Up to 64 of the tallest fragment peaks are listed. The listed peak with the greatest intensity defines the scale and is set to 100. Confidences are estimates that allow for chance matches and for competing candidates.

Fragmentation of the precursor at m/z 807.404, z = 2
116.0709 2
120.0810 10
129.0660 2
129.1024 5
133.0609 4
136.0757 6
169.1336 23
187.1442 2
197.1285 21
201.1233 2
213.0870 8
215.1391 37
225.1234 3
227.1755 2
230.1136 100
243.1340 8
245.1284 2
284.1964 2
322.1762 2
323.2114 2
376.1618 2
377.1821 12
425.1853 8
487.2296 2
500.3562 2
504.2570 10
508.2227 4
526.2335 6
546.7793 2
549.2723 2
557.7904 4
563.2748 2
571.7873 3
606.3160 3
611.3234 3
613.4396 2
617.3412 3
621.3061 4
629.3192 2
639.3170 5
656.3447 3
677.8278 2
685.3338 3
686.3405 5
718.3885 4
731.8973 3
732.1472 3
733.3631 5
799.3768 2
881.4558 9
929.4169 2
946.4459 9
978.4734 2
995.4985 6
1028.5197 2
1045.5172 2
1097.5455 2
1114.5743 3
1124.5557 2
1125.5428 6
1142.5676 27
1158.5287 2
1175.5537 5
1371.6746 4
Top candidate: EIPVC(+125.05)TLK(+114.04)NFPN
Confidence: confident, 99%
PTMs: N-ethylmaleimide on C5 and a diglycine remnant of ubiquitin on K8; Monoisotopic mass: 1612.7919 Da; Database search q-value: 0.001; From protein: E1 ubiquitin-activating enzyme (uba-1, Q27481); Location: 677-688; Observed mass: 1612.793 Da; Peptide ends: one end was not made by the enzyme
Explained peaks: y(1) 133.0609, y(2) 230.1136, y(3) 377.1821, y(5) 733.3631, y(8) 1175.5537, y(10) 1371.6746, y(10)++ 686.3405, b(2) 243.1340, y(2)-NH3 213.0870, y(8)-NH3 1158.5287, y(10)-NH3++ 677.8278, b(2)-H2O 225.1234, b(3)-H2O 322.1762, a(2) 215.1391, int(PV-CO) 169.1336, int(PV) 197.1285, int(FP) 245.1284, int(PVC(+125.05)) 425.1853, int(K(+114.04)NF) 504.2570, int(PVC(+125.05)T) 526.2335, int(LK(+114.04)NF) 617.3412, int(PVC(+125.05)TL) 639.3170, int(C(+125.05)TLK(+114.04)) 685.3338, int(PVC(+125.05)TLK(+114.04)) 881.4558, imm F 120.0810

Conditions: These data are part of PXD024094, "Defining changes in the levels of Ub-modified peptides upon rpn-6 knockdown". Source species: Caenorhabditis elegans. Digestion protease: trypsin. The measurements used Q Exactive HF as the mass spectrometer and HCD for fragmentation.